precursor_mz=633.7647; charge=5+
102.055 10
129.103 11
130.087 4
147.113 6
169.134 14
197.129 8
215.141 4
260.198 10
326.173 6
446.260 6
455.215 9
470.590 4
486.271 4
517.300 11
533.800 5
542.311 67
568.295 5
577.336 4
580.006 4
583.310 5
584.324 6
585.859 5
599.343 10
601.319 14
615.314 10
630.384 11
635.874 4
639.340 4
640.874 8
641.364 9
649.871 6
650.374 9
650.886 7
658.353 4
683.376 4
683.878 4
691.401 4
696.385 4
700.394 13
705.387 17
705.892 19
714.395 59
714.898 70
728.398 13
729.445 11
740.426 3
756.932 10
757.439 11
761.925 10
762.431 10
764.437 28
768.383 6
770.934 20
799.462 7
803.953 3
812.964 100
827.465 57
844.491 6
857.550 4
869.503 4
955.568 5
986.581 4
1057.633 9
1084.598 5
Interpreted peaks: 147.113 y(1) +K, 260.198 y(2) +I, 446.260 y(4) +GE, 517.300 y(5) +A, 630.384 y(6) +I, 729.445 y(7) +V, 857.550 y(8) +K, 986.581 y(9) +E, 1057.633 y(10) +A, 585.859 y(11)++ +L, 650.374 y(12)++ +E, 714.898 y(13)++ +E, 764.437 y(14)++ +V, 812.964 y(15)++ +P, 542.311 y(15)+++, 869.503 y(16)++ +L, 580.006 y(16)+++, 486.271 b(4), 615.314 b(5) +E, 728.398 b(6) +L, 827.465 b(7) +V, 955.568 b(8) +K, 1084.598 b(9) +E, 599.343 b(10)++ +L, 649.871 b(11)++ +T, 714.395 b(12)++ +E, 770.934 b(13)++ +L, 129.103 y(1)-H2O, 130.087 y(1)-NH3, 705.892 y(13)-H2O++, 803.953 y(15)-H2O++, 533.800 b(9)-H2O++, 640.874 b(11)-H2O++, 641.364 b(11)-NH3++, 705.387 b(12)-H2O++, 761.925 b(13)-H2O++, 762.431 b(13)-NH3++, 169.134 PV-CO internal, 197.129 PV internal, 215.141 LT internal, 326.173 PVE internal, 455.215 PVEE internal, 568.295 PVEEL internal, 639.340 PVEELA internal, 102.055 imm(E)
Proposed sequence: RLSEELVKELTELPVEELAEKVIAGEIK - 0.99
Mods: none | Formula: C141H242N34O47 | Theoretical neutral mass: 3163.7592 Da | Precursor error: +8.8 ppm | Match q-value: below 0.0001 | From protein: Large ribosomal subunit protein uL30 (rpl30, Q6LXD2) | Residues: 78-105 | Neutral mass: 3163.787 Da | Residues the ladder does not order: R1-E4, G25-E26

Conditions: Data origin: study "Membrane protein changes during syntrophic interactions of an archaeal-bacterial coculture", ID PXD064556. The study's record names Nitratidesulfovibrio vulgaris str. Hildenborough and Methanococcus maripaludis S2. Recorded for this sample: treatment: monoculture; material: whole cells; medium: CCMA medium, anaerobic, 37 °C; time: stationary phase. Protease used: trypsin. The mass spectrometer used was Orbitrap Exploris 480, with HCD as the fragmentation method.